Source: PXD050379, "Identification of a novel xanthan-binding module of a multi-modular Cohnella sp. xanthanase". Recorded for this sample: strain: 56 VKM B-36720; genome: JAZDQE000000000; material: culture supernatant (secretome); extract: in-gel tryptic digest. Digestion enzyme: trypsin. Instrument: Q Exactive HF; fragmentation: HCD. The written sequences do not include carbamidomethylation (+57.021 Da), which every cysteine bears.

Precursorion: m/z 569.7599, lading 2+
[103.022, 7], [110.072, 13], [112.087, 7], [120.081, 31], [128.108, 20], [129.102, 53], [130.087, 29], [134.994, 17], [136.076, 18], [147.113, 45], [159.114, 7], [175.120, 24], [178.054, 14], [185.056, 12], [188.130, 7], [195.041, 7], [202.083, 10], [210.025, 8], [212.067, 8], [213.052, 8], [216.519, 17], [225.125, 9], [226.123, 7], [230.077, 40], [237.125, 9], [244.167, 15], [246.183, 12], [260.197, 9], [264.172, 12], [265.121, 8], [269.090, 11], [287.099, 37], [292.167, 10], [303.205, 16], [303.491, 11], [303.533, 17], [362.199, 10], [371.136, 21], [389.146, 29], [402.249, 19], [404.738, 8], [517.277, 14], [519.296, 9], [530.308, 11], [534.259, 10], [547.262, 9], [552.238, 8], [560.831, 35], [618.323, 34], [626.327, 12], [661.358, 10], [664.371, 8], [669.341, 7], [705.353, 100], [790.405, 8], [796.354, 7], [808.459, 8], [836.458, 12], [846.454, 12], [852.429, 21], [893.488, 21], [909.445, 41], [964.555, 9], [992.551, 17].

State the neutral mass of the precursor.
1137.505 Da [(m/z − 1.00728) × 2].

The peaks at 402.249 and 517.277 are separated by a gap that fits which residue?
The difference is 115.028, which corresponds to aspartate (D), residue mass 115.027.

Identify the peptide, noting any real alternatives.
DNGFSTDNLR - very high, 99%

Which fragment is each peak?
y6 (705.353) | y8 (909.445) | b2 (230.077) | b3 (287.099) | y5 (618.323) | F immonium (120.081) | y1 (175.120) | y7 (852.429) | y3 (402.249) | y4 (517.277) | b3-H2O (269.090) | a2 (202.083) | b2-H2O (212.067) | b2-NH3 (213.052) | R-NH3 immonium (112.087)

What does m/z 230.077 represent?
For m/z 230.077, the assignment is b2: the first 2 residues (DN), charge 1+.

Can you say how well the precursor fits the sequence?
Calc. m/z 569.7598, error +0.2 ppm.

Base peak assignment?
The ion observed at m/z 705.353 is y6. It represents the last 6 residues (STDNLR), charge 1+.